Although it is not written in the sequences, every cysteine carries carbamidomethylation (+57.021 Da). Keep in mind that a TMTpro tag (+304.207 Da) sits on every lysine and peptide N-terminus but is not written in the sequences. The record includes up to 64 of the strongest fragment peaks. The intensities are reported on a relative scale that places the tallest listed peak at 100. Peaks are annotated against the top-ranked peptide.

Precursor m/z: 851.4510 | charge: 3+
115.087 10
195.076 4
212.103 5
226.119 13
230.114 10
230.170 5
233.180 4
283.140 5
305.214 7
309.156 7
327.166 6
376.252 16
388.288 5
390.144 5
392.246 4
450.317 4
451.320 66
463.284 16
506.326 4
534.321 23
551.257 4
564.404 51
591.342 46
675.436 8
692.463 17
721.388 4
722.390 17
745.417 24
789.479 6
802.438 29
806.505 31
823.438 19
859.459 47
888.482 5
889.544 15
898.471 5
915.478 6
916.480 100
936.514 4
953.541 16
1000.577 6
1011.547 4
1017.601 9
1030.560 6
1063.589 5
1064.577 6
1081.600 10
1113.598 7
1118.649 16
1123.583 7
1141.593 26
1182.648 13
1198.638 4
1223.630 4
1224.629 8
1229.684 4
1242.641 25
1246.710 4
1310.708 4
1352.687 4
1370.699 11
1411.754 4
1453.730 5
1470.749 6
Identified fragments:
ion	m/z
y1 +K	451.320
y2 +L	564.404
y3 +Q	692.463
y4 +N	806.505
y5 +M[Oxidation]	953.541
y6 +Q	1081.600
y7 +T	1182.648
y8 +Q	1310.708
y9 +T	1411.754
b1 +A	376.252
b2 +S	463.284
b3 +A	534.321
b4 +G	591.342
b6 +PG	745.417
b7 +G	802.438
b8 +G	859.459
b9 +G	916.480
b11 +PQ	1141.593
b12 +T	1242.641
b13 +Q	1370.699
y3-NH3	675.436
y4-NH3	789.479
y5-CH4SO	889.544
y5-NH3	936.514
y6-CH4SO	1017.601
y6-NH3	1064.577
y7-CH4SO	1118.649
y8-CH4SO	1246.710
b9-H2O	898.471
b11-H2O	1123.583
b12-H2O	1224.629
b13-H2O	1352.687
b14-H2O	1453.730
a3	506.326
a9	888.482
a11	1113.598
int(GPG)	212.103
int(PQ)	226.119
int(QT)	230.114
int(GPQ)	283.140
int(PQT-H2O)	309.156
int(PQT)	327.166
int(QM[Oxidation]N)	390.144
whole tag	305.214
Putative peptide: ASAGPGGGGPQTQTQM[Oxidation]NQLK, very high, 99%
Modified residues: oxidation on M16; Calculated monoisotopic mass: 2551.3310 Da; Bond coverage: 17 of 19; Species: Rattus norvegicus; Measured neutral mass: 2551.331 Da

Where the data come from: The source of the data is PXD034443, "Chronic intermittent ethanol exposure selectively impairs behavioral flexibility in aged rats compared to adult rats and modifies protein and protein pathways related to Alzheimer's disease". This sample is of Rattus norvegicus origin. Sample conditions: material: hippocampus; time: aged (70 weeks old at start); tmt mix: ethanol gavage and water gavage rats; fraction: 4. Digestion was done with trypsin. Instrument = Q Exactive HF.